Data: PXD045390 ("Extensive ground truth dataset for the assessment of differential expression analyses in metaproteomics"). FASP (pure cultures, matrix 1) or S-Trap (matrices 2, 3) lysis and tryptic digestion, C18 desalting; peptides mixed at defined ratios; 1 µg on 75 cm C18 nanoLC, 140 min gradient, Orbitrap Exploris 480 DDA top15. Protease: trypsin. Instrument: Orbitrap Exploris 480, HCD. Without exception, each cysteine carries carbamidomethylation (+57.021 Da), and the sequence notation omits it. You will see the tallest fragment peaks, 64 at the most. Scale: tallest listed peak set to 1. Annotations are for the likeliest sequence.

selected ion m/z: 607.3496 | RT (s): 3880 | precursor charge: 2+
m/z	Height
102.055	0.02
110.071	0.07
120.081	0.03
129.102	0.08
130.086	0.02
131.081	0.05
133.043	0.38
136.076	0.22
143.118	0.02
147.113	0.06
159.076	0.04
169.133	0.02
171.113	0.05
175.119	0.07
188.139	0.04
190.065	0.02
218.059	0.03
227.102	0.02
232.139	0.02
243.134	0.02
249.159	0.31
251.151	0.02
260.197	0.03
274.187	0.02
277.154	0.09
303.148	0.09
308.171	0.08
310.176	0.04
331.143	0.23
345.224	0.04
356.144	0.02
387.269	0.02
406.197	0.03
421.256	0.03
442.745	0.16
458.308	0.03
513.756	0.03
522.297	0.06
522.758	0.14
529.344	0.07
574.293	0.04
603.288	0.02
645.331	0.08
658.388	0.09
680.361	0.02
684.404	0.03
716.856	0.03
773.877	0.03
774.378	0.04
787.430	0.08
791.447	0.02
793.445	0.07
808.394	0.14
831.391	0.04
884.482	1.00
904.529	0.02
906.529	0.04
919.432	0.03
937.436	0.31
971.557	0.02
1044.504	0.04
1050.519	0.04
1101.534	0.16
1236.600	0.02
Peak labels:
- 147.11: y(1) +K
- 310.18: y(2) +Y
- 680.36: y(6)
- 793.45: y(7) +I
- 906.53: y(8) +I
- 522.30: y(9)++ +H
- 171.11: b(2) +VA
- 308.17: b(3) +H
- 421.26: b(4) +I
- 791.45: b(8)
- 904.53: b(9) +I
- 129.10: y(1)-H2O
- 130.09: y(1)-NH3
- 143.12: a(2)
- 110.07: imm(H)
- 136.08: imm(Y)
Best hit: VAHIIADAIYK
Confidence: 0.99
PTMs: none | Error: -1.7 ppm | Cleavages seen: 7 of 10 | Measured neutral mass: 1212.685 Da | Order not shown by the fragments: V1-A2, A6-A8
Further peaks fit a co-eluting peptide: IGCPEEAALVR, charge 2, m/z 607.81; its peaks: y(1) 175.12, y(2) 274.19, b(3) 331.14, y(3) 387.27, y(4) 458.31, y(5) 529.34, y(6) 658.39, y(7) 787.43, y(8) 884.48, y(10) 1101.53